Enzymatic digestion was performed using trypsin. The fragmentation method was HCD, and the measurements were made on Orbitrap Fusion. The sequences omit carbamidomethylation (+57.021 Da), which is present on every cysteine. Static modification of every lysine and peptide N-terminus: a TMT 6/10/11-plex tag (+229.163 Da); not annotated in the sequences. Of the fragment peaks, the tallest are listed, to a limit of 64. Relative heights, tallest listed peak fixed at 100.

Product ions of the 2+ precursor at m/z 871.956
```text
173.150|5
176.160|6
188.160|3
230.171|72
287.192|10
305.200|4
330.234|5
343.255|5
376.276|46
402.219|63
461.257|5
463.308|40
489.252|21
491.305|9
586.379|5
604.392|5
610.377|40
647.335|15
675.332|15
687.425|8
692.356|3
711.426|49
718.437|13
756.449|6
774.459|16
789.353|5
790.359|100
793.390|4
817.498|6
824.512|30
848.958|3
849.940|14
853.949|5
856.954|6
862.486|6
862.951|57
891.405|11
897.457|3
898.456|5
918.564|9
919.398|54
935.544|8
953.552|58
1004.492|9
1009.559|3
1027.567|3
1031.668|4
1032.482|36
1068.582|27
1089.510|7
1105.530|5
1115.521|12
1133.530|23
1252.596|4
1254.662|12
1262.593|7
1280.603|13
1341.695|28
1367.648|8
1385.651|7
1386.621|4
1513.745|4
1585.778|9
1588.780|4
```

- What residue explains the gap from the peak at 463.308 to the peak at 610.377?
  Difference 147.069, in line with phenylalanine (F) (residue mass 147.068).

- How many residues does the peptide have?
  It contains 11 residues.

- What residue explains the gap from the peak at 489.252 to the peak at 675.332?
  The distance between the peaks is 186.080, which fits the residue mass of tryptophan (W), 186.079.

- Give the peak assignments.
  376.276 → y_1
463.308 → y_2
610.377 → y_3
711.426 → y_4
824.512 → y_5
953.552 → y_6
1068.582 → y_7
1254.662 → y_8
1341.695 → y_9
287.192 → b_1
402.219 → b_2
489.252 → b_3
675.332 → b_4
790.359 → b_5
919.398 → b_6
1032.482 → b_7
1133.530 → b_8
1280.603 → b_9
935.544 → y_6-H2O
1115.521 → b_8-H2O
1262.593 → b_9-H2O
461.257 → a_3
647.335 → a_4
891.405 → a_6
1004.492 → a_7
862.951 → p-H2O²⁺
230.171 → cleaved tag

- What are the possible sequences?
    GDSWDELTFSK: 99%